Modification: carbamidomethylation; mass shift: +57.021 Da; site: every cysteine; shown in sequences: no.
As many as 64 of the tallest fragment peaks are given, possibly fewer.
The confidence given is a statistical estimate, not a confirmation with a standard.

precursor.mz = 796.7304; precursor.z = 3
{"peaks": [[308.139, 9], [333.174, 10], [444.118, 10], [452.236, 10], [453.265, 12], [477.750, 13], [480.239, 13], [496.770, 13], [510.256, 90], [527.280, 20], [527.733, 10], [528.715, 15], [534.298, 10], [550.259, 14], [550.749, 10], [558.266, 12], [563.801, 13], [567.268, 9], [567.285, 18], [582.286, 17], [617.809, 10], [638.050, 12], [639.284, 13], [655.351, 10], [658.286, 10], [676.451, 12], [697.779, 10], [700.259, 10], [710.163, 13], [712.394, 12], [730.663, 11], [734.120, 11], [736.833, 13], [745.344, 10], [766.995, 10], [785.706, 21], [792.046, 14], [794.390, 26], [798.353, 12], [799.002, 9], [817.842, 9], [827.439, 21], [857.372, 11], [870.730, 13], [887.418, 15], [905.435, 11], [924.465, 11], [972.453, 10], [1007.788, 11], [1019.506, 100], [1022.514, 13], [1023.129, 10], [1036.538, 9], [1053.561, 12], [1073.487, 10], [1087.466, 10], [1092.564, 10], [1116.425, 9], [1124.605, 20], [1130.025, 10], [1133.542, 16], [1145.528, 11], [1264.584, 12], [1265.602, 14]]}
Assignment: LIGDAAK(carb)NQVAMNPQNTVFDAK 65% / (carb)-LIGDAAKNQVAMNPQNTVFDAK 15% / something else 20%
The doubt is over which residue is modified.
Fragment annotation (first sequence): 333.174 is y3 | 480.239 is y4 | 794.390 is y7 | 1019.506 is y9 | 510.256 is y9++ | 1133.542 is y10 | 567.285 is y10++ | 1264.584 is y11 | 924.465 is y16++ | 712.394 is b7 | 477.750 is b9++ | 1053.561 is b10 | 527.280 is b10++ | 1124.605 is b11 | 905.435 is b17++ | 558.266 is y10-H2O++ | 1036.538 is b10-NH3

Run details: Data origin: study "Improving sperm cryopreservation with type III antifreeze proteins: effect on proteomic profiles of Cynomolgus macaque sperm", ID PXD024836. Sample conditions: organism: Macaca fascicularis; material: sperm. The proteins had been digested by trypsin. Mass spectrometer: timsTOF Pro.